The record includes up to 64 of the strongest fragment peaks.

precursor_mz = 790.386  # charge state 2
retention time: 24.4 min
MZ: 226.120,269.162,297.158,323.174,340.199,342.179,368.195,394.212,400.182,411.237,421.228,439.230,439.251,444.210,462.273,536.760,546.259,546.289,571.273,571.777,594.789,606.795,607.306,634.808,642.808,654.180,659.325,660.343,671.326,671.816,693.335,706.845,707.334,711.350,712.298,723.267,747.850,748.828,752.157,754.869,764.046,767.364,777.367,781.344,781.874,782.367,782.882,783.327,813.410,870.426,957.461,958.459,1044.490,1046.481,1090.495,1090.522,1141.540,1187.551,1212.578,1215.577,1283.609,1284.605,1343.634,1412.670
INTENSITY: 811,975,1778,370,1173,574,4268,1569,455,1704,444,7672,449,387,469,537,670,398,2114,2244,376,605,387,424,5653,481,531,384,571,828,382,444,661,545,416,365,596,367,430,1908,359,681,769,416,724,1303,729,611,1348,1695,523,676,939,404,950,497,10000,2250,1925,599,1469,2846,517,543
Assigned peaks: y6 659.325; y8 +PG 813.410; y9 +G 870.426; y10 +S 957.461; y11 +S 1044.490; y12 +P 1141.540; y12^2 571.273; y13 +A 1212.578; y13^2 606.795; y14 +A 1283.609; y17^2 +PGA 754.869; b3 +APG 226.120; b4 +A 297.158; b5 +A 368.195; b6 +A 439.230; b10 767.364; a4 269.162; a5 340.199; a6 411.237; p-17^2 781.874; y12^2 M+1 571.777
Matches:
1. APGAAAPSSGPGPC[Propionamide]AAAR	99%
Formula: C65H106N22O22S | Theoretical neutral mass: 1578.7573 Da | Share of listed intensity explained: 58% | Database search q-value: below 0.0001 | Protein match: Phosphatidylinositol 3,4,5-trisphosphate-dependent Rac exchanger 1 protein (PREX1, Q8TCU6) | Protein positions: 24-41 | Taxon: Homo sapiens

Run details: The sample material stems from Homo sapiens. The sample: material: cerebral cortex; clinical group: Alzheimer disease; extract: sarkosyl-insoluble fraction. The digestion used trypsin. The mass spectrometer used for acquisition was timsTOF Pro.